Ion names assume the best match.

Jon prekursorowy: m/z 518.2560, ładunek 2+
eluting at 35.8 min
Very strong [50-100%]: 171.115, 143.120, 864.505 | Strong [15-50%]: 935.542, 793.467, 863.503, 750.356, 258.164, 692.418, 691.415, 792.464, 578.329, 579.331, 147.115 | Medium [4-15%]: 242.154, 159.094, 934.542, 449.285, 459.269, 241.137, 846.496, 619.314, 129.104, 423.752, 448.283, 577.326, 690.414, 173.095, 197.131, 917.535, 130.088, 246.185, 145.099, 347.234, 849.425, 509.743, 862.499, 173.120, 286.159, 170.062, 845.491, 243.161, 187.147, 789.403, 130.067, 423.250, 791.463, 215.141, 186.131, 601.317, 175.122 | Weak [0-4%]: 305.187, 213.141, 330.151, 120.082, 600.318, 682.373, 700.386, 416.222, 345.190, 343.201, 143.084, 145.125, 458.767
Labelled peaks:
  129.104 y1-18
  130.088 y1-17
  147.115 y1
  159.094 Imm-W
  258.164 a2
  286.159 b2
  305.187 y3
  416.222 y4-17
  509.743 precursor-17^2+
  619.314 y6
  750.356 y7
  849.425 y8
Assignment: WVMGEQSAK
Confidence: very likely
PTMs: none
Backbone bonds with an ion: 5 of 8
Precursor neutral mass: 1034.497 Da
Apparently also in the isolation window: VAATLETTVK, 2+, precursor 516.81. Ions: b2 171.115, b3 242.154, y2 246.185, b4 343.201, y3 347.234, y4 448.283, y5 577.326, y6 690.414, y7 791.463, y8 862.499

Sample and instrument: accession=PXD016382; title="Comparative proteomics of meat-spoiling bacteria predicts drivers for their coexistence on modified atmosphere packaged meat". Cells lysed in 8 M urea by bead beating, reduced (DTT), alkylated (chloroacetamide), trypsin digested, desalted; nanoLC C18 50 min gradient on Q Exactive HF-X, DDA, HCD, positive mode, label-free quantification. Recorded for this sample: material: bacterial cells; medium: meat simulation medium; time: exponential growth phase. Protein cleavage by trypsin. Acquisition: HCD on Q Exactive HF-X.